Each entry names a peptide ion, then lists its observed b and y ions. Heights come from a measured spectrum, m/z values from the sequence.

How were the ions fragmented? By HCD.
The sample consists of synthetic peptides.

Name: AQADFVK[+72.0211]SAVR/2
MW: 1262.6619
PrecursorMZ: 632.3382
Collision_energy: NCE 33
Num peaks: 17
175.119 14 y1
200.103 45 b2
271.140 8 b3
274.187 3 y2
316.690 1 y5^2
345.224 4 y3
366.224 1 y6^2
386.167 3 b4
432.257 19 y4
439.758 1 y7^2
533.235 2 b5
632.373 39 y5
731.441 28 y6
878.509 34 y7
993.536 46 y8
1064.573 100 y9
1192.632 1 y10

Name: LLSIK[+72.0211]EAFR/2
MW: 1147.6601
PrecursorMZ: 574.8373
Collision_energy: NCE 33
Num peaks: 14
175.119 9 y1
227.175 18 b2
314.207 8 b3
322.187 4 y2
361.695 5 y5^2
393.224 9 y3
418.237 3 y6^2
461.753 1 y7^2
518.295 1 y8^2
522.267 17 y4
722.383 43 y5
835.467 15 y6
922.499 100 y7
1035.583 10 y8

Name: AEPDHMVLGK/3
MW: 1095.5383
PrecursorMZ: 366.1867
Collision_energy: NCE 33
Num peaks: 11
147.113 100 y1
201.087 36 b2
204.134 83 y2
317.218 39 y3
342.697 23 y6^2
400.210 5 y7^2
416.287 21 y4
448.737 4 y8^2
547.327 22 y5
684.386 11 y6
799.413 10 y7

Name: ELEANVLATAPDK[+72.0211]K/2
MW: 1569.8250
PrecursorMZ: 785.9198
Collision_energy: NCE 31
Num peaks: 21
147.113 8 y1
243.134 45 b2
347.229 39 y2
372.177 18 b3
443.214 7 b4
462.256 4 y3
557.257 6 b5
559.309 100 y4
630.346 26 y5
656.325 18 b6
731.393 36 y6
769.409 9 b7
802.430 62 y7
840.446 4 b8
915.515 76 y8
1012.531 1 b10
1014.583 12 y9
1128.626 23 y10
1199.663 10 y11
1224.611 1 b12
1328.706 7 y12

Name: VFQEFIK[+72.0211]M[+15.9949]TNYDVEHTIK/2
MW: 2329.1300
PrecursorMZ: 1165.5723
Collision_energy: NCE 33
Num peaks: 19
147.113 37 y1
247.144 57 b2
260.197 23 y2
361.245 43 y3
375.203 94 b3
498.303 90 y4
504.245 100 b4
627.346 67 y5
651.314 55 b5
726.414 58 y6
764.398 25 b6
841.441 47 y7
964.514 13 b7
1004.505 28 y8
1118.548 46 y9
1219.595 92 y10
1366.631 57 y11
1566.747 51 y12
1679.831 27 y13

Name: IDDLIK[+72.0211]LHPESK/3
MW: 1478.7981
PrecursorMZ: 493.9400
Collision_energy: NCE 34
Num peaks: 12
147.113 18 y1
229.118 37 b2
234.145 45 y2
344.145 54 b3
363.187 9 y3
455.753 11 y7^2
460.240 100 y4
512.295 13 y8^2
597.299 32 y5
710.383 33 y6
910.499 69 y7
1023.583 37 y8

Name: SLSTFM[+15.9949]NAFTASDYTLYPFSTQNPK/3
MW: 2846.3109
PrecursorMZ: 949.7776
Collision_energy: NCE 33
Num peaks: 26
147.113 4 y1
201.123 9 b2
244.166 10 y2
288.155 2 b3
358.208 10 y3
459.738 17 y8^2
486.267 4 y4
536.271 1 b5
541.269 5 y9^2
587.315 7 y5
648.335 1 y11^2
674.347 20 y6
683.307 1 b6
797.350 2 b7
821.415 13 y7
866.415 1 y15^2
868.387 7 b8
918.468 100 y8
1015.455 5 b9
1081.531 32 y9
1116.503 2 b10
1187.540 2 b11
1194.615 7 y10
1274.572 2 b12
1295.663 5 y11
1389.599 6 b13

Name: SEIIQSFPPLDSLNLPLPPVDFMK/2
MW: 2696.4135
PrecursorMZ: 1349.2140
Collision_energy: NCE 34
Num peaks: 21
147.113 4 y1
217.082 27 b2
278.153 3 y2
330.166 37 b3
425.222 4 y3
443.250 6 b4
540.249 9 y4
571.309 2 b5
639.317 2 y5
658.341 3 b6
736.370 10 y6
833.423 100 y7
946.507 3 y8
947.013 7 y17^2
1043.559 29 y9
1156.643 5 y10
1270.686 4 y11
1383.771 1 y12
1470.802 3 y13
1795.966 2 y16
1893.019 7 y17

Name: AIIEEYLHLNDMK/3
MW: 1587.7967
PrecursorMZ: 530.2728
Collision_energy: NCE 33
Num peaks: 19
147.113 53 y1
185.128 64 b2
278.153 97 y2
298.213 3 b3
379.187 12 y6^2
393.180 9 y3
435.729 6 y7^2
507.223 28 y4
517.260 12 y8^2
581.782 22 y9^2
620.307 51 y5
646.303 39 y10^2
656.333 8 b11^2
702.845 34 y11^2
757.366 100 y6
870.450 43 y7
1033.514 35 y8
1162.556 41 y9
1291.599 21 y10